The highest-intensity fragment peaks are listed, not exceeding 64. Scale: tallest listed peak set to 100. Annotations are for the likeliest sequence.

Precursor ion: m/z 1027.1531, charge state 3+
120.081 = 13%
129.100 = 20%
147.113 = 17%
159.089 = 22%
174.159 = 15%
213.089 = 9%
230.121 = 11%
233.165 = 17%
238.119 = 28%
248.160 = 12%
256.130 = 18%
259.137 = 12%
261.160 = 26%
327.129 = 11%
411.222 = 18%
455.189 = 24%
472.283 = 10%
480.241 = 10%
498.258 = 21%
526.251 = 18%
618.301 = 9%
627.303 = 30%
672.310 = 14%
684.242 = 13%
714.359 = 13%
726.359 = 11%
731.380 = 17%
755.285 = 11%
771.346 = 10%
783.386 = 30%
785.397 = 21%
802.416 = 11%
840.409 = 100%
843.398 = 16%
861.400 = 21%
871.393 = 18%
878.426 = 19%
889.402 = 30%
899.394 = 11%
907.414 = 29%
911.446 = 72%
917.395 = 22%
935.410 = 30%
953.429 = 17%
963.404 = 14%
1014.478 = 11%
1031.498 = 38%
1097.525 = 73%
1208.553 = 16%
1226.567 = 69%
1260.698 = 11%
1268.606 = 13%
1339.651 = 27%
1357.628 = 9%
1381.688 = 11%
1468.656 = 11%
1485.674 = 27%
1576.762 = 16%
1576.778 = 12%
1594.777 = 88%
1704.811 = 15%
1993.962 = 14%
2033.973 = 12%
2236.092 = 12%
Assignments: y1 +K = 147.113, y2 +T = 248.160, y3 +Y = 411.222, y4 +D = 526.251, y5 +T = 627.303, y6 +V = 726.359, y7 +G = 783.386, y8 +G = 840.409, y9 +A = 911.446, y10 +W = 1097.525, y11 +E = 1226.567, y12 +I = 1339.651, y15 +PGT = 1594.777, b2 +IF = 261.160, b6 = 731.380, b7 +A = 802.416, b10 +GGD = 1031.498, b13 +PDN = 1357.628, b14 +Q = 1485.674, y1-H2O = 129.100, y11-H2O = 1208.553, y15-H2O = 1576.762, y16-H2O = 1704.811, b6-NH3 = 714.359, b7-NH3 = 785.397, b10-NH3 = 1014.478, b14-NH3 = 1468.656, a2 = 233.165, DP internal = 213.089, PGT-H2O internal = 238.119, PGT internal = 256.130, PDN internal = 327.129, PDNQ internal = 455.189, PGTIE internal = 498.258, F immonium = 120.081, W immonium = 159.089
Candidate: IFIGNWAGGDPDNQPGTIEWAGGVTDYTK - 0.99
PTMs: none
Formula: C139H199N35O45
Intensity explained: 70%
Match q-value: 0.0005
Measured neutral mass: 3078.437 Da

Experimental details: For digestion, trypsin was used.